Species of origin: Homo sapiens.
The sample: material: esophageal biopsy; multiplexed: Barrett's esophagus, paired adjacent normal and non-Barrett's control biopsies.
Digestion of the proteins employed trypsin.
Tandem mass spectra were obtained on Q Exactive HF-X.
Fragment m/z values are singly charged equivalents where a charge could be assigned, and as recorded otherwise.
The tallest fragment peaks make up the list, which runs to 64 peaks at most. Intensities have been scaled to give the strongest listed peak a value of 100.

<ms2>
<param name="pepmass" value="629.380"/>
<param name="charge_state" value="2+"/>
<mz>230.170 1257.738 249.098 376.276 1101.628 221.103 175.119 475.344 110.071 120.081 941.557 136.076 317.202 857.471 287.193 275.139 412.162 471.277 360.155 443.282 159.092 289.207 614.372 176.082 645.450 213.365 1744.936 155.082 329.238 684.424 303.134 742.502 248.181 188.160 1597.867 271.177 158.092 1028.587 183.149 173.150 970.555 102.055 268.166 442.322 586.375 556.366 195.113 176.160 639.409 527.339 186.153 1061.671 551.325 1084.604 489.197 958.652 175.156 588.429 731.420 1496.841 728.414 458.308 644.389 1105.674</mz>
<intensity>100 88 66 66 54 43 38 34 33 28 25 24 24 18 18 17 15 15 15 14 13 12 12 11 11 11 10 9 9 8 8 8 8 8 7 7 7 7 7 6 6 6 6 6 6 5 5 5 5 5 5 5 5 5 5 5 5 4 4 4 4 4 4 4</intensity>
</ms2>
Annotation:
y1-NH3	158.092
imm W	159.092
y1	175.119
tag ion	230.170
y2-NH3	271.177
a1	289.207
b1	317.202
y4	458.308
b3	527.339
a4	586.375
b4	614.372
y5	644.389
y6	731.420
b6	857.471
y8	941.557
b7	970.555
Best hit: [TMT6plex]-SPLSWGLLR (very strong, 99%)
Elemental formula: C56[13C]4H97N14[15N]O14
Theoretical neutral mass: 1256.7444 Da
Cleavages seen: 7 of 8
Source protein: Alpha-L-iduronidase (IDUA, P35475)
Position in protein: 231-239
Observed mass: 1256.745 Da
Order taken from the database: P2-L3